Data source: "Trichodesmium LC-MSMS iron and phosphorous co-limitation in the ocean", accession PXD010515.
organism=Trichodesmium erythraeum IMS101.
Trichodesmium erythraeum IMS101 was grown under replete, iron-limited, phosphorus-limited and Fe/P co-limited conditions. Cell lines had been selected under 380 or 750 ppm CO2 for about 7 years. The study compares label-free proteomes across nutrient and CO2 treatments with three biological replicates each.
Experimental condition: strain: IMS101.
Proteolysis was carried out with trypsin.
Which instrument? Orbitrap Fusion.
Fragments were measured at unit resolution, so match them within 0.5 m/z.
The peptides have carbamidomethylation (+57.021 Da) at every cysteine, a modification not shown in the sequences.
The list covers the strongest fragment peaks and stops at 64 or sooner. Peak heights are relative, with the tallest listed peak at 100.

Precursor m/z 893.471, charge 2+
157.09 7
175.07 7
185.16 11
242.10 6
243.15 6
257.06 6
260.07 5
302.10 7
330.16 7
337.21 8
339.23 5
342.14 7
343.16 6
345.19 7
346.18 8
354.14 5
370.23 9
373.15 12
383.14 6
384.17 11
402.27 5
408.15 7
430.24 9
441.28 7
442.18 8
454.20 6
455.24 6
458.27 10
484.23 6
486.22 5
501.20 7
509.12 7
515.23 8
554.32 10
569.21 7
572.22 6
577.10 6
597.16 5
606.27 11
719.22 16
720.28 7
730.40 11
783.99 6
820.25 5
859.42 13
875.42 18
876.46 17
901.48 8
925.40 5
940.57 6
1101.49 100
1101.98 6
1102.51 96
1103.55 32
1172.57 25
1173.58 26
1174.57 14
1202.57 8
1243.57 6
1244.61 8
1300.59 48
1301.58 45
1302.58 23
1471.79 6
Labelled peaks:
175.07	y1 +R
606.27	y6
719.22	y7 +I
875.42	y9 +GV
1101.49	y11 +PE
1172.57	y12 +A
1243.57	y13 +A
1300.59	y14 +G
185.16	b2 +AL
373.15	b4 +MG
486.22	b5 +I
430.24	y4-H2O
501.20	y5-H2O
345.19	a4
458.27	a5
515.23	a6
720.28	y7 M+1
1301.58	y14 M+1
Peptide: ALMGIGAAPEGVISAAAMR [secure, 99%]
Mods: none | Formula: C76H132N22O23S2 | Share of listed intensity explained: 42% | Backbone bonds with an ion: 10 of 18 | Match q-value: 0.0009 | Protein match: D-fructose 1,6-bisphosphatase class 2/sedoheptulose 1,7-bisphosphatase (Tery_0948, Q117I5) | Position in protein: 216-234 | Measured neutral mass: 1784.927 Da | Termini: one end was not made by the enzyme | Order taken from the database: A1-L2, M3-G4, P9-E10, G11-V12, S14-M18